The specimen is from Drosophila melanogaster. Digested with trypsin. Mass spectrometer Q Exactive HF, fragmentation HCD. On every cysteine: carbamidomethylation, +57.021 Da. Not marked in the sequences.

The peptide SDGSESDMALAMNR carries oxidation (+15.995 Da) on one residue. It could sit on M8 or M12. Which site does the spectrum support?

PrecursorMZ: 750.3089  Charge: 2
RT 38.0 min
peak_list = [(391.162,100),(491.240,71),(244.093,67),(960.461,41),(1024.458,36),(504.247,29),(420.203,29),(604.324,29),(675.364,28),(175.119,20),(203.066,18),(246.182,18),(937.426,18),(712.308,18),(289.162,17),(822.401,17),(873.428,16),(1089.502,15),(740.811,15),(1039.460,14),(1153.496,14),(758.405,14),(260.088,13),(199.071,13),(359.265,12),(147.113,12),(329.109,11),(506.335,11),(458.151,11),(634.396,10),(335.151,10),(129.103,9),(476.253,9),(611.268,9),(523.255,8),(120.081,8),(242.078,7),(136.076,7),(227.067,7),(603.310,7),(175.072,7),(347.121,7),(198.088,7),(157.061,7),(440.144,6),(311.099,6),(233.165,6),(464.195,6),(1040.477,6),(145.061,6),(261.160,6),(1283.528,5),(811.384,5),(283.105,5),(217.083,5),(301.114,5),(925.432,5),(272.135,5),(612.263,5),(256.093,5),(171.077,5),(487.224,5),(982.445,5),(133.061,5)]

What is seen for y3 at 420.203, y4 at 491.240 and y5 at 604.324 fits M8 and does not fit M12. Site = M8; peptide = SDGSESDM[Oxidation]ALAMNR.

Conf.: secure
What each peak is: 175.119 = y1, 289.162 = y2, 420.203 = y3, 491.240 = y4, 604.324 = y5, 675.364 = y6, 822.401 = y7, 937.426 = y8, 1024.458 = y9, 1153.496 = y10, 203.066 = b2, 260.088 = b3, 347.121 = b4, 272.135 = y2-NH3, 873.428 = y8-CH4SO, 960.461 = y9-CH4SO, 1089.502 = y10-CH4SO, 242.078 = b3-H2O, 329.109 = b4-H2O, 458.151 = b5-H2O, 175.072 = a2
Likely also present: QSEDGGNVTFECR, 2+, precursor 749.82. Ions: 335.151 = y2, 464.195 = y3, 712.308 = y5, 982.445 = y8, 1039.460 = y9, 1283.528 = y11